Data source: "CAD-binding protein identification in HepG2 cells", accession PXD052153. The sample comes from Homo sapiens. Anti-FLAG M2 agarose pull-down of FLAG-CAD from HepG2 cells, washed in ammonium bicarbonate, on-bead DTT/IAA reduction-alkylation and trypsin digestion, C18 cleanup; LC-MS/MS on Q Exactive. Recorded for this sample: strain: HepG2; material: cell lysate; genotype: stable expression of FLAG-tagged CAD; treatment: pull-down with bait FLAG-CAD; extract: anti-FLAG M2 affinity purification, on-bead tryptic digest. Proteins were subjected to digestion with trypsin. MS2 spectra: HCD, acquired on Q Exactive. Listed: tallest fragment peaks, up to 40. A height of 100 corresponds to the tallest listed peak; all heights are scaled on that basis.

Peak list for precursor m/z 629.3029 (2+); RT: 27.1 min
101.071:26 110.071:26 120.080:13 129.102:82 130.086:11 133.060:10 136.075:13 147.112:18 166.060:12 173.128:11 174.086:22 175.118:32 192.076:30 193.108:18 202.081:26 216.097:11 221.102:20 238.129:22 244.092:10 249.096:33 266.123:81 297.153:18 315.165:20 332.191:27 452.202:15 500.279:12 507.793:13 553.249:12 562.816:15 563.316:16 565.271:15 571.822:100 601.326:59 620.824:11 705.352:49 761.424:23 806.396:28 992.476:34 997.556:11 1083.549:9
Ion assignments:
y1+ +K: 147.112
y3+ +GQ: 332.191
y6+ +PFE: 705.352
y7+ +T: 806.396
y8+ +W: 992.476
y9++ +H: 565.271
b2+ +(cam)-AH: 266.123
b3+ +W: 452.202
b4+ +T: 553.249
y1-H2O+: 129.102
y1-NH3+: 130.086
y3-NH3+: 315.165
a1+: 101.071
a2+: 238.129
imm(H): 110.071
imm(F): 120.080
Top candidate: (cam)-AHWTPFEGQK
Match probability: 0.80
Lower-ranked matches: AH(cam)WTPFEGQK, 0.05; something unlisted, 0.15